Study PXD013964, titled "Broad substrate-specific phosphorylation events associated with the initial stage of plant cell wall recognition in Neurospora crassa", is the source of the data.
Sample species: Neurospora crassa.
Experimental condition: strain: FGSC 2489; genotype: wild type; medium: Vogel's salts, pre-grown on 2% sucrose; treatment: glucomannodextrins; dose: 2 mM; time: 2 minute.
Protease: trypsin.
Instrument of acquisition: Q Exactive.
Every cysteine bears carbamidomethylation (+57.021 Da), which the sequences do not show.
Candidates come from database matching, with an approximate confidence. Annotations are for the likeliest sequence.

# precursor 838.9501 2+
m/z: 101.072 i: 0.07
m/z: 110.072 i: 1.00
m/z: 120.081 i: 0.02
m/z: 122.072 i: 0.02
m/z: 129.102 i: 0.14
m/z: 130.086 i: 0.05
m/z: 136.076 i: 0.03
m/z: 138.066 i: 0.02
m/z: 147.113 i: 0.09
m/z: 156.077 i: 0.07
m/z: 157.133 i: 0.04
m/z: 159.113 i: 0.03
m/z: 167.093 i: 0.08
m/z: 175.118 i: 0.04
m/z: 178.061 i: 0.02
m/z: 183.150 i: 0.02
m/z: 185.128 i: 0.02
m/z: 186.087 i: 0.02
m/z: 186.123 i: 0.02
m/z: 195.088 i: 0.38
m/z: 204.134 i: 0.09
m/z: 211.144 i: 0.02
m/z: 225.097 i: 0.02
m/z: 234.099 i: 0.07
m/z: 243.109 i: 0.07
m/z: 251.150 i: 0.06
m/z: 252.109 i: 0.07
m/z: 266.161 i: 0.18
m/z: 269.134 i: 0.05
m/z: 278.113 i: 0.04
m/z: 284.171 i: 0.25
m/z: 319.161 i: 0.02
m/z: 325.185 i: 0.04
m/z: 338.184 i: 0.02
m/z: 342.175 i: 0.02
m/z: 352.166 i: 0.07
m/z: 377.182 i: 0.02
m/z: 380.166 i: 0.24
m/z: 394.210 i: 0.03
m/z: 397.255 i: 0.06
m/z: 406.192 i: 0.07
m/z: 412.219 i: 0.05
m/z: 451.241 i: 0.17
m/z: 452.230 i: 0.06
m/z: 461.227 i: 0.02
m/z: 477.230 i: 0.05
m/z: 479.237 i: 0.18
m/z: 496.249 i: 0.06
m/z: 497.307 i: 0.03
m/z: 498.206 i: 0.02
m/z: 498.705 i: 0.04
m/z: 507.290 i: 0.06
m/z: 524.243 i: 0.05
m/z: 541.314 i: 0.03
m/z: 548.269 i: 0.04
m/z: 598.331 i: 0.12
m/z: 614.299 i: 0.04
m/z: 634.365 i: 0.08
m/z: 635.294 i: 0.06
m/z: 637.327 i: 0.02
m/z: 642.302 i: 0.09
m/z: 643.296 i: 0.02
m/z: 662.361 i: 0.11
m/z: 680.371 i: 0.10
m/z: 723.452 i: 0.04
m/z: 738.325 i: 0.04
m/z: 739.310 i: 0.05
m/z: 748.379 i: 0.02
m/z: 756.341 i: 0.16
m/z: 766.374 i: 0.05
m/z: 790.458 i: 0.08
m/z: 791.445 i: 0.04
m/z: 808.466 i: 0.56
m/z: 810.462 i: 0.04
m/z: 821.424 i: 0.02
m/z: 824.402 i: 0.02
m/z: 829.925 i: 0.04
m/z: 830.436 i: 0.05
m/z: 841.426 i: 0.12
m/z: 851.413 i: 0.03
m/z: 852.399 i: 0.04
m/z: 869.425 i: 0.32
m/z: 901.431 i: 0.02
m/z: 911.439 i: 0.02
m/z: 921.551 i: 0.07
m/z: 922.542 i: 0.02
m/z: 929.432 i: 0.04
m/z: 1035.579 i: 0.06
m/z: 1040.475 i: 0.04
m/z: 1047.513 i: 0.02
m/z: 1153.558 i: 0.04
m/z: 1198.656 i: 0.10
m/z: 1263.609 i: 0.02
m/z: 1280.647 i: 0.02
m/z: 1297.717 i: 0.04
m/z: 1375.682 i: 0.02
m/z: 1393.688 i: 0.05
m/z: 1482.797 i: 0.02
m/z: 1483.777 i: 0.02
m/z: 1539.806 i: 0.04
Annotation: y1 +K at 147.11 | y2 +H at 284.17 | y3 +L at 397.26 | y5 +GS at 541.31 | y6 +G at 598.33 | y8 +PL at 808.47 | y9 +I at 921.55 | y10 +N at 1035.58 | y11 +Y at 1198.66 | y12 +V at 1297.72 | y14 +GQ at 1482.80 | y15 +G at 1539.81 | b2 +HG at 195.09 | b3 +G at 252.11 | b4 +Q at 380.17 | b5 +V at 479.24 | b6 +Y at 642.30 | b7 +N at 756.34 | b8 +I at 869.43 | b13 at 1280.65 | y1-H2O at 129.10 | y1-NH3 at 130.09 | y2-H2O at 266.16 | y8-H2O at 790.46 | y8-NH3 at 791.45 | b3-H2O at 234.10 | b5-H2O at 461.23 | b7-H2O at 738.33 | b7-NH3 at 739.31 | b8-H2O at 851.41 | b8-NH3 at 852.40 | b13-NH3 at 1263.61 | a2 at 167.09 | a5 at 451.24 | a6 at 614.30 | a8 at 841.43 | precursor-NH3^2 at 830.44 | internal IP-CO at 183.15 | internal GQ at 186.09 | internal IP at 211.14 | internal GGQ at 243.11 | internal LH at 251.15 | internal YN at 278.11 | internal NIP at 325.19 | internal SLH at 338.18 | internal GGQV at 342.18 | internal VYN at 377.18 | internal PLGGS at 412.22 | immonium Q at 101.07 | immonium H at 110.07 | immonium Y at 136.08
Candidate sequences:
#1 HGGQVYNIPLGGSLHK: 0.99
Modifications: none; Theoretical neutral mass: 1675.8794 Da; Precursor error: +3.7 ppm; Cleavages seen: 13 of 15; From protein: Proteasome subunit beta (pcb-1, Q7S0Q9); Residues: 136-151; Species: Neurospora crassa; Neutral mass: 1675.886 Da; Stretches of unproven order: P9-L10, G12-S13